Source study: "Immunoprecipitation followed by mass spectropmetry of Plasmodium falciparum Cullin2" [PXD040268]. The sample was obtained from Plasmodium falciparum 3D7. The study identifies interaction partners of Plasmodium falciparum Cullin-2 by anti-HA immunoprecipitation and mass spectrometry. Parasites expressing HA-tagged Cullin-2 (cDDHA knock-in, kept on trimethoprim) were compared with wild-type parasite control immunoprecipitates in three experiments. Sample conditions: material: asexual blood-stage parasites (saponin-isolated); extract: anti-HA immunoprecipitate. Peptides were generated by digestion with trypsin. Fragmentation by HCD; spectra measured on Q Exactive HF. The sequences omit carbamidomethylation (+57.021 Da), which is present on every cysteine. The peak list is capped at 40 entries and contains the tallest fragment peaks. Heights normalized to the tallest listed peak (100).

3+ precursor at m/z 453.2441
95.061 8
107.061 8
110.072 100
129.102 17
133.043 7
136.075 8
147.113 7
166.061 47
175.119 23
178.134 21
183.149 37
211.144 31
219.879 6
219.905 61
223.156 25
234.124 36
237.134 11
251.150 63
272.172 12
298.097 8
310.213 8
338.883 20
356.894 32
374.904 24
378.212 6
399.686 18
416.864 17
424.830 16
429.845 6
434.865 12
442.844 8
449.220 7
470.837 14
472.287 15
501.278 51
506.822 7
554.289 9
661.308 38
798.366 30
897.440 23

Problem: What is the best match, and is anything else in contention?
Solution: LHPIVHCPTQR [99%]

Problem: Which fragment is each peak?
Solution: {"110.072": "immonium H", "133.043": "immonium C(cam)", "175.119": "y1", "183.149": "internal PI-CO", "211.144": "internal PI", "223.156": "a2", "237.134": "internal VH", "251.150": "b2", "298.097": "internal HC", "310.213": "internal PIV", "399.686": "y6++", "449.220": "y7++", "501.278": "y4", "554.289": "y9++", "661.308": "y5", "798.366": "y6", "897.440": "y7"}

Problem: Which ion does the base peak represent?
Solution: The peak at m/z 110.072 is immonium H: the immonium ion of histidine.

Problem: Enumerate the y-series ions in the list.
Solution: y1, y4, y5, y6, y7 and y9.